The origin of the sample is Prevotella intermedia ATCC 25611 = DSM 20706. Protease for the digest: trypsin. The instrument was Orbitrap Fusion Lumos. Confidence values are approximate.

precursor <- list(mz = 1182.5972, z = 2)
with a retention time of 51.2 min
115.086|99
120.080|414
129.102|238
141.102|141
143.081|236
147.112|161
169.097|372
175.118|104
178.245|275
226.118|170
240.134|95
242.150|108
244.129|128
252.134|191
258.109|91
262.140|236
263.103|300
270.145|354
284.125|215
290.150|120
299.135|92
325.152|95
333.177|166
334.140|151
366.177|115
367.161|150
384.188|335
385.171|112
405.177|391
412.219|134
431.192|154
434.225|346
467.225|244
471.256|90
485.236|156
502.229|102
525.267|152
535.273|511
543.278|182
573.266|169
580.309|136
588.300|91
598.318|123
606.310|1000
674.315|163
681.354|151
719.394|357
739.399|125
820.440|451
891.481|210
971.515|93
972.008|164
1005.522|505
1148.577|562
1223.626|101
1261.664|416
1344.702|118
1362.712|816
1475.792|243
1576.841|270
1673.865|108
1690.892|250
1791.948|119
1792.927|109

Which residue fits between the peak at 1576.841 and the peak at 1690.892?
The difference is 114.051, which corresponds to asparagine (N), residue mass 114.043.

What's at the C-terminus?
It is lysine (K).

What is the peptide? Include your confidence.
- AAFDPATNTLTLE(me)NATIATTADK (high, 90%)

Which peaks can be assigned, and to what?
a2 at 115.086; imm(F) at 120.080; y1-H2O at 129.102; int. PA-CO at 141.102; b2 at 143.081; y1 at 147.112; int. PA at 169.097; y2-H2O at 244.129; int. PAT-H2O at 252.134; int. E(me)N at 258.109; y2 at 262.140; int. FD at 263.103; int. PAT at 270.145; int. DPA at 284.125; b3 at 290.150; y3 at 333.177; int. AFD at 334.140; int. PATN at 384.188; int. DPAT at 385.171; b4 at 405.177; int. AFDP at 431.192; y4 at 434.225; int. PATNT at 485.236; b5 at 502.229; y5 at 535.273; b6 at 573.266; y6-H2O at 588.300; int. PATNTL at 598.318; y6 at 606.310; b7 at 674.315; y7 at 719.394; y8 at 820.440; y9 at 891.481; y19-H2O^2 at 971.515; y19-NH3^2 at 972.008; y10 at 1005.522; y11 at 1148.577; y12 at 1261.664; y13-H2O at 1344.702; y13 at 1362.712; y14 at 1475.792; y15 at 1576.841; y16-NH3 at 1673.865; y16 at 1690.892; y17 at 1791.948

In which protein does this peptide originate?
50S ribosomal protein L7/L12 (CUB97_02415, A0A2M8MB88), residues 85 to 107; it is shared, with other genes numbering 2.

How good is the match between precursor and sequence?
The theoretical value, m/z 1182.6001, yields a relative error of -2.4 ppm.

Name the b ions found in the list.
b2, b3, b4, b5, b6 and b7.